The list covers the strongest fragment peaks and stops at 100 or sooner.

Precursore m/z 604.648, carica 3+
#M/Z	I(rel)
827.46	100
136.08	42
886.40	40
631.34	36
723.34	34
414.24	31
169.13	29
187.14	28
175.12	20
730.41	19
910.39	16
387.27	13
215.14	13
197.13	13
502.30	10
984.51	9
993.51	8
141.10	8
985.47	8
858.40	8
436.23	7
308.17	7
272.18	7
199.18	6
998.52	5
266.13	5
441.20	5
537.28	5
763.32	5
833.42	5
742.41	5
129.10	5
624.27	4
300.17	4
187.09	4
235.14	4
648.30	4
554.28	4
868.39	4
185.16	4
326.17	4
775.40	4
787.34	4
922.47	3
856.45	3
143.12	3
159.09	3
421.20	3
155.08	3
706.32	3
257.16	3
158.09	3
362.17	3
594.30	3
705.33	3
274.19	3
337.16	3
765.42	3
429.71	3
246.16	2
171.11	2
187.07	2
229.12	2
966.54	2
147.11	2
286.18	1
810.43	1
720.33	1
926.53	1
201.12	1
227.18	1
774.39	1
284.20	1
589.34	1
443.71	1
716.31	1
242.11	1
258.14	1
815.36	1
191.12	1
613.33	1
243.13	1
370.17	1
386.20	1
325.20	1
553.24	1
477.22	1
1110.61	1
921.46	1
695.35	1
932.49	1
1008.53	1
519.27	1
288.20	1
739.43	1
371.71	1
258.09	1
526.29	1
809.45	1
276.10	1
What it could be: {"VAHQTGEYVPVEDLVR": "99%"}
Modified residues: none; Formula: C80H126N22O26; Share of listed intensity explained: 70%; Bonds covered: 14 of 15; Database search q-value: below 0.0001; Residues the ladder does not order: V1-A2
Fragment annotation:
175.12 → y1
274.19 → y2
387.27 → y3
502.30 → y4
631.34 → y5
730.41 → y6
827.46 → y7
414.24 → y7++
926.53 → y8
171.11 → b2
308.17 → b3
436.23 → b4
537.28 → b5
594.30 → b6
723.34 → b7
362.17 → b7++
886.40 → b8
443.71 → b8++
985.47 → b9
158.09 → y1-NH3
257.16 → y2-NH3
613.33 → y5-H2O
809.45 → y7-H2O
810.43 → y7-NH3
519.27 → b5-H2O
705.33 → b7-H2O
706.32 → b7-NH3
868.39 → b8-H2O
143.12 → a2
858.40 → a8
169.13 → int. VP-CO
187.07 → int. GE
197.13 → int. VP
201.12 → int. VE-CO
229.12 → int. VE
266.13 → int. HQ
326.17 → int. PVE
337.16 → int. AHQ
441.20 → int. PVED
554.28 → int. PVEDL
136.08 → immonium Y

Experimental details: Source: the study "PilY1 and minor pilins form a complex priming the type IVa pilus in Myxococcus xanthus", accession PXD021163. The sample was prepared from Myxococcus xanthus DK 1622. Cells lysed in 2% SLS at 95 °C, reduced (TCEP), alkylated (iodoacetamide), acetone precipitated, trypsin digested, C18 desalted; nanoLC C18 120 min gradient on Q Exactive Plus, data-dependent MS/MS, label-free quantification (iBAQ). Sample details: strain: DK1622 derivative. The digestion used trypsin.